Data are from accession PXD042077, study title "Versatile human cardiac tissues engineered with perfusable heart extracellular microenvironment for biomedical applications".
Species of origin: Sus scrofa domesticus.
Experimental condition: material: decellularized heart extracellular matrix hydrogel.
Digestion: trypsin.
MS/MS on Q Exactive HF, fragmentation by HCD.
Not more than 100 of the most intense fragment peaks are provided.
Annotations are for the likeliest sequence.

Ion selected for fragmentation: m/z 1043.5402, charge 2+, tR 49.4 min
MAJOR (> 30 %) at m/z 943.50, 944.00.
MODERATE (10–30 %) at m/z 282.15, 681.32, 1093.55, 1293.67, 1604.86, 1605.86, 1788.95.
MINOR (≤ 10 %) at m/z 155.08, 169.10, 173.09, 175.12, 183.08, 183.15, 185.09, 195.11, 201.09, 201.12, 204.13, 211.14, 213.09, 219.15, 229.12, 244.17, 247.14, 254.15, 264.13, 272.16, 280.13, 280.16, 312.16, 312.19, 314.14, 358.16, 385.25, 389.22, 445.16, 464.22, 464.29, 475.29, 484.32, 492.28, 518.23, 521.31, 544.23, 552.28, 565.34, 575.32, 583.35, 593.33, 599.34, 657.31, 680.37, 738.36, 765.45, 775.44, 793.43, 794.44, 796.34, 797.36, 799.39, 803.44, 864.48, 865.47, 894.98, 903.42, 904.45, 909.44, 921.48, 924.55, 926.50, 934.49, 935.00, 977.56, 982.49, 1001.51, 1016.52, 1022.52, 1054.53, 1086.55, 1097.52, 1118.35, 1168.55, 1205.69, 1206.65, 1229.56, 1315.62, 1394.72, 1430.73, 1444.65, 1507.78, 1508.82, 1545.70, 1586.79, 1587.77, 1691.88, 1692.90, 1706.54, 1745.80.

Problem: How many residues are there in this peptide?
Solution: The peptide is 19 residues long.

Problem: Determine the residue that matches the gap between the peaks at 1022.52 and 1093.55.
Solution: A gap of 71.03 fits alanine (A), residue mass 71.04.

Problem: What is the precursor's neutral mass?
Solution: 2085.066 Da; that is (m/z − 1.00728) times 2.

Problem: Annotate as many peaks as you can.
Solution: 169.10 [int(AP)], 173.09 [a2], 175.12 [y1], 183.08 [b2-H2O], 183.15 [int(PL-CO)], 185.09 [int(PS)], 195.11 [int(PP)], 201.09 [b2], 201.12 [int(SL)], 211.14 [int(PL)], 229.12 [int(LD)], 254.15 [int(SLA-H2O)], 264.13 [int(PPS-H2O)], 272.16 [int(SLA)], 280.13 [b3-H2O], 282.15 [int(PPS)], 312.19 [int(PLT)], 358.16 [int(LDE)], 385.25 [int(SLAL)], 389.22 [y3], 464.22 [b5-H2O], 492.28 [int(PPSPL)], 552.28 [y4], 583.35 [int(PLTSLA)], 593.33 [int(PPSPLT)], 681.32 [y5], 796.34 [y6], 894.98 [y16^2+], 909.44 [y7], 934.49 [y17-H2O^2+], 943.50 [y17^2+], 944.00 [y17^2+ isotope], 1022.52 [y8], 1093.55 [y9], 1293.67 [y11], 1394.72 [y12], 1604.86 [y14], 1605.86 [y14 isotope], 1691.88 [y15], 1788.95 [y16]

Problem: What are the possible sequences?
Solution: EAPPSPLTSLALLDEYVDR
Estimated probability: 0.99
Other contenders: none found

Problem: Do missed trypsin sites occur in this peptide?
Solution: Missed cleavages: none.

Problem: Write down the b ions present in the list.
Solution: b2.

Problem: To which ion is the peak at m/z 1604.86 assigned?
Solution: That peak, m/z 1604.86, is y14: the last 14 residues (PLTSLALLDEYVDR), charge 1+.